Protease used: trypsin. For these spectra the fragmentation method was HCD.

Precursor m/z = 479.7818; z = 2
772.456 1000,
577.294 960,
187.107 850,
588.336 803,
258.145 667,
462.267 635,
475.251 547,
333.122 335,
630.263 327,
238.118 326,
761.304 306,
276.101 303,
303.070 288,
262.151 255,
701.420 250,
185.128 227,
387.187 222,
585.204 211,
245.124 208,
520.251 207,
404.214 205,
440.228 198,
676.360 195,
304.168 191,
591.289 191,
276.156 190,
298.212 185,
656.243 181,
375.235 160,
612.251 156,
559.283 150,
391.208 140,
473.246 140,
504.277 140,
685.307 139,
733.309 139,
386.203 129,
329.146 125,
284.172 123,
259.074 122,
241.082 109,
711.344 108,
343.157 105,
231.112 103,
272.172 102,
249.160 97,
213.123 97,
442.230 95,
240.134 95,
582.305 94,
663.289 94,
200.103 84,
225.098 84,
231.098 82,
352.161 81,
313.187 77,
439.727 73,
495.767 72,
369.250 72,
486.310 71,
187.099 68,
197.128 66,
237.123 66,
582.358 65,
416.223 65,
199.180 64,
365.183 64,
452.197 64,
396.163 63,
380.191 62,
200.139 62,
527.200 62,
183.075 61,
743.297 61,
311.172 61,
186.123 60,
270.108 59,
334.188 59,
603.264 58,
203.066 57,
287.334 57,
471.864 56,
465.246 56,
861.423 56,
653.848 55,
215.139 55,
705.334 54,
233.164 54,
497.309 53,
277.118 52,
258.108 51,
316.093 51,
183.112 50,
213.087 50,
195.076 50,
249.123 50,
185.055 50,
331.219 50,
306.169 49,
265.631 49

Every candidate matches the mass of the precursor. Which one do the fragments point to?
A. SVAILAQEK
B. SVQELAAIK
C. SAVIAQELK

Answer: A (SVAILAQEK).

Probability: 0.99
Annotated peaks:
m/z 772.46: y7
m/z 187.11: b2
m/z 588.34: y5
m/z 258.15: b3
m/z 475.25: y4
m/z 701.42: y6
m/z 387.19: y3-NH3
m/z 404.21: y3
m/z 276.16: y2
m/z 298.21: internal AIL
m/z 386.20: y3-H2O
m/z 329.15: internal AQE
m/z 442.23: internal LAQE
m/z 240.13: b3-H2O
m/z 313.19: internal LAQ
m/z 369.25: internal AILA
Likely also present: FSHGGSGMVDSISR/3 at m/z 479.56, with y2 262.15, y3 375.24, y4 462.27, y5 577.29, b7 630.26, y6 676.36, b8 761.30